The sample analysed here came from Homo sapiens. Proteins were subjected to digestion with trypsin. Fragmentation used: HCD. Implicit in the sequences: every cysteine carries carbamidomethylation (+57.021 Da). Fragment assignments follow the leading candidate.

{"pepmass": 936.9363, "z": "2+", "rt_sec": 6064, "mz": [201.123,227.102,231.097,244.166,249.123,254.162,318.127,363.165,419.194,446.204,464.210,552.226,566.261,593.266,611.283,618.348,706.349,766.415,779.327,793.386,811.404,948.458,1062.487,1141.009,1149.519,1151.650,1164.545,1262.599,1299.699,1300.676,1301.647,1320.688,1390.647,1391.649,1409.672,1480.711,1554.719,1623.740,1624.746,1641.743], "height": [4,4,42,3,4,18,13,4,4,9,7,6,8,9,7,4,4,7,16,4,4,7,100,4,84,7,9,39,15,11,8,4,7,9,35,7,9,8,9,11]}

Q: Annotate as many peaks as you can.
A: 779.327 y6, 1062.487 y9, 1149.519 y10, 1262.599 y11, 1480.711 y13, 1624.746 y15, 249.123 b2, 464.210 b5, 611.283 b6, 811.404 b8, 1409.672 b14, 318.127 y2-17, 566.261 y10-18^2, 1391.649 y12-18, 446.204 b5-18, 593.266 b6-18, 706.349 b7-18, 793.386 b8-18, 201.123 internal LS, 363.165 internal SGAF

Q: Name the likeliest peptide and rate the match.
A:
1. FTSGAFLSPSVSVQ[Deamidated]ECR (confidence 90%)

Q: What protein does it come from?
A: Nuclear pore complex protein Nup98-Nup96 (NUP98, P52948), residues 1053 to 1069.

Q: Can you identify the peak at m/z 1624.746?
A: For m/z 1624.746, the assignment is y15: the last 15 residues (SGAFLSPSVSVQECR), charge 1+.